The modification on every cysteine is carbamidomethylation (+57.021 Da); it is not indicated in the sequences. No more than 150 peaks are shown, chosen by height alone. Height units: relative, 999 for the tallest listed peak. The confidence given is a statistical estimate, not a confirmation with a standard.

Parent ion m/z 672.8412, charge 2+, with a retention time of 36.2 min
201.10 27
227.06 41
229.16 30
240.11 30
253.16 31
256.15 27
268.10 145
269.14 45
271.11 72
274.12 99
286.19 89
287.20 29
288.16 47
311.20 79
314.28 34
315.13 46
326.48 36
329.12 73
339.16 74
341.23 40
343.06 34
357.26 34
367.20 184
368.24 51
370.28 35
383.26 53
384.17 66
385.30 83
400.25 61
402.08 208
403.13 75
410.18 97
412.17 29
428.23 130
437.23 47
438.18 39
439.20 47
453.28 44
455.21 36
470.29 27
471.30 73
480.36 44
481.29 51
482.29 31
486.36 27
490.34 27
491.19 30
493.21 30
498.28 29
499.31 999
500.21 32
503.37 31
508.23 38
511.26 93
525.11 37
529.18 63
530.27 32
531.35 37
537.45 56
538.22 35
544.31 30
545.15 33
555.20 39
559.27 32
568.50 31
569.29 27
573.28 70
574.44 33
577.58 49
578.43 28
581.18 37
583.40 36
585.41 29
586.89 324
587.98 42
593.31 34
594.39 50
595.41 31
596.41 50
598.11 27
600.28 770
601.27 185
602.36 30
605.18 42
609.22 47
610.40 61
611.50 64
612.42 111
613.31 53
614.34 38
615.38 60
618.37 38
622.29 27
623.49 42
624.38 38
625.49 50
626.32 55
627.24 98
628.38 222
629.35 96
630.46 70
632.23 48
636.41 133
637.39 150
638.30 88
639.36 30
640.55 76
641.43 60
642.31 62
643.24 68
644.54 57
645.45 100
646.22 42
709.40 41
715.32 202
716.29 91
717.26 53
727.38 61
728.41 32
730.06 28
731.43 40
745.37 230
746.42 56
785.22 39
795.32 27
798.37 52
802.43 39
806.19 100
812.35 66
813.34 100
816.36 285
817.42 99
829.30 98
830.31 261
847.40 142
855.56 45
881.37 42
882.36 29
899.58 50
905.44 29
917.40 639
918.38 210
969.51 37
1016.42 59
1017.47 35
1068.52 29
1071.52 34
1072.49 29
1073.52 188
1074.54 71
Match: TAVGVTTDPGGDVR
P(correct): 0.99
Could also be: none
PTMs: none
Calculated mass: 1343.6681 Da
Matched intensity: 35%
Backbone bonds with an ion: 8 of 13
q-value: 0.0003
Species: Trypanosoma cruzi
Observed mass: 1343.668 Da
Residues the ladder does not order: T1-A2, P9-D12, V13-R14
Peak annotations: [(274.12, "y2"), (311.20, "b4-18"), (329.12, "b4"), (400.25, "a5"), (410.18, "b5-18"), (428.23, "b5"), (511.26, "b6-18"), (586.89, "y12^2"), (600.28, "y6"), (601.27, "y6+i"), (715.32, "y7"), (716.29, "y7+i"), (727.38, "b8-18"), (728.41, "b8-18+i"), (745.37, "b8"), (746.42, "b8+i"), (798.37, "y8-18"), (816.36, "y8"), (817.42, "y8+i"), (881.37, "b10-18"), (882.36, "b10-18+i"), (917.40, "y9"), (918.38, "y9+i"), (1071.52, "b12"), (1072.49, "b12+i"), (1073.52, "y11"), (1074.54, "y11+i")]

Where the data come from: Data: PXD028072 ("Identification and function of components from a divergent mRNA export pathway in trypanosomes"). Organism: Trypanosoma cruzi Dm28c. Proteins were proteolysed with trypsin. Source instrument: LTQ Orbitrap XL ETD. Fragments were measured at unit resolution, so match them within 0.5 m/z.